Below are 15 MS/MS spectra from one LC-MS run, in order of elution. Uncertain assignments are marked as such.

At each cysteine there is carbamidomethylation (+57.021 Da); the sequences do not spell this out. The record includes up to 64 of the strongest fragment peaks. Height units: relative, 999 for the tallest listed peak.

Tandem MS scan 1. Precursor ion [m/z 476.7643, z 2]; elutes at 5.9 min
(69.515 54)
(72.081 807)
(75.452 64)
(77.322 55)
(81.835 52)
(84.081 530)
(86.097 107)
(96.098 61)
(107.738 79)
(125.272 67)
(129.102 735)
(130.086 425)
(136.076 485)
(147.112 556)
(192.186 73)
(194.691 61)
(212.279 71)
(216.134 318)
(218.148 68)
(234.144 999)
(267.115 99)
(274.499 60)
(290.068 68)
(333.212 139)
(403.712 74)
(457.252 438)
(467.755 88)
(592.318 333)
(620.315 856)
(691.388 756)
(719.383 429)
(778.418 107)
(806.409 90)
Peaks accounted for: immonium V 72.08 | immonium K-NH3 84.08 | y(1)-H2O 129.10 | y(1)-NH3 130.09 | immonium Y 136.08 | y(1) 147.11 | y(2)-H2O 216.13 | y(2) 234.14 | y(3) 333.21 | b(8)²⁺ 403.71 | b(5) 457.25 | prec-H2O²⁺ 467.76 | a(6) 592.32 | b(6) 620.32 | a(7) 691.39 | b(7) 719.38 | y(8)-H2O 778.42 | b(8) 806.41
Putative peptide: RGSVGYVSK (98%)
Precursor error: +0.3 ppm
Explained intensity: 89%
Bonds covered: 4 of 8
Precursor neutral mass: 951.514 Da

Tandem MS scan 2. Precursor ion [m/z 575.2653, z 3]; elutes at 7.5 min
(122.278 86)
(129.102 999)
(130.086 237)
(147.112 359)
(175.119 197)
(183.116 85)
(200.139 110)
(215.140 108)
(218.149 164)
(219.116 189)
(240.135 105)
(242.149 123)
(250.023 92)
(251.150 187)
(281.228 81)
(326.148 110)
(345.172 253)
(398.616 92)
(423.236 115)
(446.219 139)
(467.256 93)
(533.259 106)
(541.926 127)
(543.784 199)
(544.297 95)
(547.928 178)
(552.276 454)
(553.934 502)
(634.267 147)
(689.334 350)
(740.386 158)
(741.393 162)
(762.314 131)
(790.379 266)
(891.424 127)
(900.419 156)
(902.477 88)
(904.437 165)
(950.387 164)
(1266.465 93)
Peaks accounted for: y(1) 175.12 | y(5)²⁺ 345.17 | y(3) 423.24 | y(7)²⁺ 446.22 | y(4) 552.28 | prec-CH4SO³⁺ 553.93 | b(6) 634.27 | y(5) 689.33 | b(7) 762.31 | y(6) 790.38 | y(7) 891.42
Putative peptide: TRDM(ox)GGQATTHEFTR (99%)
Precursor error: -0.2 ppm
Explained intensity: 35%
Bonds covered: 8 of 14
Precursor neutral mass: 1722.774 Da

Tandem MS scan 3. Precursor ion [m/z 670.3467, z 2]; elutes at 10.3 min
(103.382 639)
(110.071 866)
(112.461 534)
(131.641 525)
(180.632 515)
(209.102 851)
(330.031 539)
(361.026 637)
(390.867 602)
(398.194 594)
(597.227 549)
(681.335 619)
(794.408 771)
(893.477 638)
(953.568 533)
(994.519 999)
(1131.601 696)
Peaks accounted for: immonium H 110.07 | b(2) 209.10 | y(7) 681.34 | y(8) 794.41 | y(9) 893.48 | y(10) 994.52 | y(11) 1131.60
Putative peptide: AHHTVLATGGYGR (90%)
Precursor error: -0.3 ppm
Explained intensity: 49%
Bonds covered: 5 of 12
Precursor neutral mass: 1338.679 Da

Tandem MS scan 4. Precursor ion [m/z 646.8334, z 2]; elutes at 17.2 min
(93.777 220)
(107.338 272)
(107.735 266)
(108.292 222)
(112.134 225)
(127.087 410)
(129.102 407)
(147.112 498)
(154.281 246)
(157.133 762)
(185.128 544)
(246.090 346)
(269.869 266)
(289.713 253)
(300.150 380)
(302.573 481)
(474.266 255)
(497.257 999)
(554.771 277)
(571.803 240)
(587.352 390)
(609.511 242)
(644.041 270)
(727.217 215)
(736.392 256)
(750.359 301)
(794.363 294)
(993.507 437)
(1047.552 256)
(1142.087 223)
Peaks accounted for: y(1)-H2O 129.10 | y(1) 147.11 | a(2) 157.13 | b(2) 185.13 | y(5) 474.27 | y(10)²⁺ 497.26 | y(11)²⁺ 554.77 | y(6) 587.35 | y(10) 993.51
Putative peptide: ALDPDGHIAANAK (90%)
Precursor error: +0.1 ppm
Explained intensity: 44%
Bonds covered: 5 of 12
Precursor neutral mass: 1291.652 Da

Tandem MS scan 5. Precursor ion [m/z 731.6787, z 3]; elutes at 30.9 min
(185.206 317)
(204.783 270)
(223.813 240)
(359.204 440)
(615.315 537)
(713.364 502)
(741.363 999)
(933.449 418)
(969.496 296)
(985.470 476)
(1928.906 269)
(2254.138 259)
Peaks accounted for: y(3) 359.20 | y(6) 615.32 | a(8) 713.36 | b(8) 741.36 | y(9) 933.45 | b(10) 985.47
Putative peptide: NSSRPGAAPFQM(ox)GNFGQAPSR (90%)
Precursor error: -1.8 ppm
Explained intensity: 67%
Bonds covered: 5 of 20
Precursor neutral mass: 2192.014 Da

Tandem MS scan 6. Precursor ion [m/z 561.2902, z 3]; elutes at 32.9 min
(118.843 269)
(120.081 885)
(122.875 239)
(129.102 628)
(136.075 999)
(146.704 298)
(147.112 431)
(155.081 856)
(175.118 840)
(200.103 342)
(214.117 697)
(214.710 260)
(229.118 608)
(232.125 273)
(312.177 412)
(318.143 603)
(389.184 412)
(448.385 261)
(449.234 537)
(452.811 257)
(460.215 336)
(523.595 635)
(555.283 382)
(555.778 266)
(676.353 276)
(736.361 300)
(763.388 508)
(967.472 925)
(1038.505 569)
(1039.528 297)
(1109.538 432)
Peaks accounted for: immonium F 120.08 | immonium Y 136.08 | internal-PG 155.08 | y(1) 175.12 | internal-AAG 200.10 | internal-AAA 214.12 | y(2) 312.18 | internal-PGY 318.14 | y(3) 449.23 | internal-PGYAA 460.22 | y(15)³⁺ 523.60 | y(10)²⁺ 555.28 | y(5) 676.35 | y(14)²⁺ 736.36 | y(6) 763.39 | y(8) 967.47 | y(9) 1038.51 | y(10) 1109.54
Putative peptide: LPGYAAAAGFSNIHHR (99%)
Precursor error: +0.2 ppm
Explained intensity: 70%
Bonds covered: 10 of 15
Precursor neutral mass: 1680.849 Da

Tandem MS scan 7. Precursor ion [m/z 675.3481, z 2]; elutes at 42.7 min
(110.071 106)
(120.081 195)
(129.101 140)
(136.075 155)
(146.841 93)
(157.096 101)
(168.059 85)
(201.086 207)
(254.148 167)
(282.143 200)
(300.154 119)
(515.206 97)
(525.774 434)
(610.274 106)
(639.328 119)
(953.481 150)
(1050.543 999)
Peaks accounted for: immonium F 120.08 | y(1)-H2O 129.10 | b(2) 201.09 | b(3)-H2O 282.14 | b(3) 300.15 | y(9)²⁺ 525.77 | y(5) 639.33 | y(8) 953.48 | y(9) 1050.54
Putative peptide: (ac)-ASVPSVQCFGKK (90%)
Precursor error: +0.5 ppm
Explained intensity: 74%
Bonds covered: 4 of 11
Precursor neutral mass: 1348.682 Da

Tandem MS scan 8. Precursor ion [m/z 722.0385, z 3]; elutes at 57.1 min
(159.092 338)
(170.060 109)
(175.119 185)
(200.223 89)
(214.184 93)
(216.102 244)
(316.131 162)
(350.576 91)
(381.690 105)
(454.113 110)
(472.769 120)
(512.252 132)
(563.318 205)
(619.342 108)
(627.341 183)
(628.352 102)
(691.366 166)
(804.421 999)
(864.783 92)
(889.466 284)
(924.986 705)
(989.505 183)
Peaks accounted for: immonium W 159.09 | y(1) 175.12 | b(2) 316.13 | y(8)²⁺ 472.77 | y(11)²⁺ 627.34 | y(12)²⁺ 691.37 | y(14)²⁺ 804.42 | y(16)²⁺ 889.47 | y(17)²⁺ 924.99 | y(18)²⁺ 989.51
Putative peptide: WEAGLPEQPPDRPFAGLQR (90%)
Precursor error: +3.5 ppm
Explained intensity: 69%
Bonds covered: 8 of 18
Precursor neutral mass: 2163.094 Da

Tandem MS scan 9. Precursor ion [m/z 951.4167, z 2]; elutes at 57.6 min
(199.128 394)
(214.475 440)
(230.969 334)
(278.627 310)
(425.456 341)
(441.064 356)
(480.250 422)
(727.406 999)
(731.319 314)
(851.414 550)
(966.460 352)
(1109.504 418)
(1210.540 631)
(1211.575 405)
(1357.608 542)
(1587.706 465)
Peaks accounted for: y(4) 480.25 | y(7) 851.41 | y(9) 1109.50 | y(10) 1210.54 | y(11) 1357.61 | y(13) 1587.71
Putative peptide: GGAETEFTEEELETTMK (90%)
Precursor error: -3.1 ppm
Explained intensity: 42%
Bonds covered: 6 of 16
Precursor neutral mass: 1900.819 Da

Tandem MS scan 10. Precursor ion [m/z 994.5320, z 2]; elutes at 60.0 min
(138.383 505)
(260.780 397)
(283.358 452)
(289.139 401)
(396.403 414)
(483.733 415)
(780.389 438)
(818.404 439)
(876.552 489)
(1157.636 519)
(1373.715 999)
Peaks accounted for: y(7) 818.40 | y(10) 1157.64 | y(12) 1373.72
Putative peptide: EALTTVSEIILKDNGEQK (60%)
Precursor neutral mass: 1987.049 Da

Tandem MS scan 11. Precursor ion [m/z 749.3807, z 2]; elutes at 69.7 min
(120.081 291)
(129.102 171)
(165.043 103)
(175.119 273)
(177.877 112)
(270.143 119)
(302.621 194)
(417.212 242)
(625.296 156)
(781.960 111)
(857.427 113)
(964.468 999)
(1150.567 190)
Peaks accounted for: immonium F 120.08 | y(1) 175.12 | b(4)-H2O 417.21 | y(5) 625.30 | y(8) 964.47 | y(10) 1150.57
Putative peptide: FSLSVPLESYEAR (90%)
Precursor error: -2.8 ppm
Explained intensity: 70%
Bonds covered: 4 of 12
Precursor neutral mass: 1496.747 Da

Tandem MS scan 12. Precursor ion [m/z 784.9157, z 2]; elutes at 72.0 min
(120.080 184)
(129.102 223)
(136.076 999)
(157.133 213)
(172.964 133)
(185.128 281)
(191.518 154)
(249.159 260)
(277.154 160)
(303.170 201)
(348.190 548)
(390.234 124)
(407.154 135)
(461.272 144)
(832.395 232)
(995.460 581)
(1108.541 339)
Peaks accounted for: y(1)-H2O 129.10 | immonium Y 136.08 | a(2) 157.13 | b(2) 185.13 | internal-LY-CO 249.16 | internal-LY 277.15 | b(3) 348.19 | internal-LYL 390.23 | internal-YEN 407.15 | b(4) 461.27 | y(7) 832.40 | y(8) 995.46 | y(9) 1108.54
Putative peptide: ALYLLYENLEAEK (90%)
Precursor error: +2.2 ppm
Explained intensity: 86%
Bonds covered: 5 of 12
Precursor neutral mass: 1567.817 Da

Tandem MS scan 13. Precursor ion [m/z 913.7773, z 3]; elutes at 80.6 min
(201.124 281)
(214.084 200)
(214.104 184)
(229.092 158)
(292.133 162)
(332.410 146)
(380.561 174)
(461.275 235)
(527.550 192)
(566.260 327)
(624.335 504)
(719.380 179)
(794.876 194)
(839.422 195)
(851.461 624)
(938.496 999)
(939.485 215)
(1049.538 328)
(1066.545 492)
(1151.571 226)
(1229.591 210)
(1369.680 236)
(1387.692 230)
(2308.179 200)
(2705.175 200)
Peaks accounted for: internal-SI 201.12 | y(4) 461.28 | b(5) 566.26 | y(5) 624.34 | y(8) 851.46 | y(9) 938.50 | y(10)-NH3 1049.54 | y(10) 1066.55 | y(13)-H2O 1369.68 | y(13) 1387.69
Putative peptide: GPYTFSIGDVSDLGTYQSGGIYSQVK (90%)
Precursor error: +0.9 ppm
Explained intensity: 60%
Bonds covered: 7 of 25
Precursor neutral mass: 2738.310 Da

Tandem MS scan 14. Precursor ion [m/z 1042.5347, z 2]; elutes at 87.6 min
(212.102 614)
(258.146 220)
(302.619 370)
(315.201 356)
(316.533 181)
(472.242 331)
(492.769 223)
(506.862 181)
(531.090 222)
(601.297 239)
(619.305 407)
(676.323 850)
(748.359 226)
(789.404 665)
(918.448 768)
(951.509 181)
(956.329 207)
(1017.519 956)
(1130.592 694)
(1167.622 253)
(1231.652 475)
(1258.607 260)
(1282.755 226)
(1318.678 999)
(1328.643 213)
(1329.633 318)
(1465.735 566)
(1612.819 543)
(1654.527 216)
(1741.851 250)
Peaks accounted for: b(3)-H2O 212.10 | y(2)-H2O 258.15 | b(5) 472.24 | b(6)-H2O 601.30 | b(6) 619.31 | y(7) 676.32 | b(7)-H2O 748.36 | y(8) 789.40 | y(9) 918.45 | y(10) 1017.52 | y(11) 1130.59 | y(12) 1231.65 | y(13) 1318.68 | b(14) 1465.74 | y(15) 1612.82 | y(16) 1741.85
Putative peptide: ATGLEFFSTLVELGTNGAEK (99%)
Precursor error: +3.6 ppm
Explained intensity: 72%
Bonds covered: 11 of 19
Precursor neutral mass: 2083.055 Da

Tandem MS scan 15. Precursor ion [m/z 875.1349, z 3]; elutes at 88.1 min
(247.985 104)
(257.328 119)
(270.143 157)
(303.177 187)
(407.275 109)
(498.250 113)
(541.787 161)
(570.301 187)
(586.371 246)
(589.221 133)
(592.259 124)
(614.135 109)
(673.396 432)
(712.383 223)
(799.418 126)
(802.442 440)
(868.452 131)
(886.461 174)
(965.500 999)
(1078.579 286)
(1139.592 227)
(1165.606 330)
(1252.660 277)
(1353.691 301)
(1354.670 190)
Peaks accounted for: internal-PTA 270.14 | y(3) 303.18 | y(6) 586.37 | y(7) 673.40 | b(7) 712.38 | b(8) 799.42 | y(8) 802.44 | b(9)-H2O 868.45 | b(9) 886.46 | y(9) 965.50 | y(10) 1078.58 | b(12)-H2O 1139.59 | y(11) 1165.61 | y(12) 1252.66 | y(13) 1353.69
Putative peptide: TPTALDISSITGITSSLYESGLLGAR (90%)
Precursor error: +2.9 ppm
Explained intensity: 77%
Bonds covered: 12 of 25
Precursor neutral mass: 2622.383 Da

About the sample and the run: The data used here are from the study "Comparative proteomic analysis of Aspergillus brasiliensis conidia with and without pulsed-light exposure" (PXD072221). This sample is of Aspergillus brasiliensis CBS 101740 origin. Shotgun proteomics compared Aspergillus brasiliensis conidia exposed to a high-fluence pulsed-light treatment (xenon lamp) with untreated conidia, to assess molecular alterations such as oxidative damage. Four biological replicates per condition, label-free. Recorded for this sample: strain: CBS 101740; material: conidia; treatment: pulsed light; dose: 1.24 J/cm2. Digested with trypsin. The instrument was Q Exactive HF.